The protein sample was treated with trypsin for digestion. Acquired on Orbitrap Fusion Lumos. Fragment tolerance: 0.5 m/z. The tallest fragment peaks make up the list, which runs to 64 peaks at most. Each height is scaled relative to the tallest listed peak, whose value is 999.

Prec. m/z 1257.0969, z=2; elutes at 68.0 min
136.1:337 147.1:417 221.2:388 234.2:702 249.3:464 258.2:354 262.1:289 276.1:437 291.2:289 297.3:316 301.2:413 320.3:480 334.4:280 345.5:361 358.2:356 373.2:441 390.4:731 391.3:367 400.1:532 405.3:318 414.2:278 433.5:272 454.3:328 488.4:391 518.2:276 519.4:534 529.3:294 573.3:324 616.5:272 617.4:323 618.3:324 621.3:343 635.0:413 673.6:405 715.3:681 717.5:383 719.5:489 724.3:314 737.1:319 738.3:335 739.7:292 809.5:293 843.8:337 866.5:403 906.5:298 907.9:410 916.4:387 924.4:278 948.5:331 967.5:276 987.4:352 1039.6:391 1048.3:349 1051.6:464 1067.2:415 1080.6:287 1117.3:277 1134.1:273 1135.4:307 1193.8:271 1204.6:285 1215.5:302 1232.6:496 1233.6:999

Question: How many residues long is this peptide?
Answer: 24 residues in total.

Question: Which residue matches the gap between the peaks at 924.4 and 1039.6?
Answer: The two peaks differ by 115.2; this matches aspartate (D), residue mass 115.0.

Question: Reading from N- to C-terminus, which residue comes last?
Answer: Lysine, symbol K.

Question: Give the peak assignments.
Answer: y1+ = 147.1, y2+ = 234.2, y3+ = 291.2, y4+ = 390.4, y5+ = 519.4, y12++ = 617.4, y6+ = 618.3, y7+ = 719.5, y14++ = 738.3, b9-H2O+ = 906.5, b9+ = 924.4, y9+ = 948.5, b10+ = 1039.6, y12+ = 1233.6

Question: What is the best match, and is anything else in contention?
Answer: ADGQSGFNFDLKPSTNDTVEVGSK
Match confidence: almost certain, 99%

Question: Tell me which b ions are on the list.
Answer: b9 and b10.

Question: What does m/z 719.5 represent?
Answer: The ion y7+ gives the peak at m/z 719.5; it corresponds to the last 7 residues (TVEVGSK), charge 1+.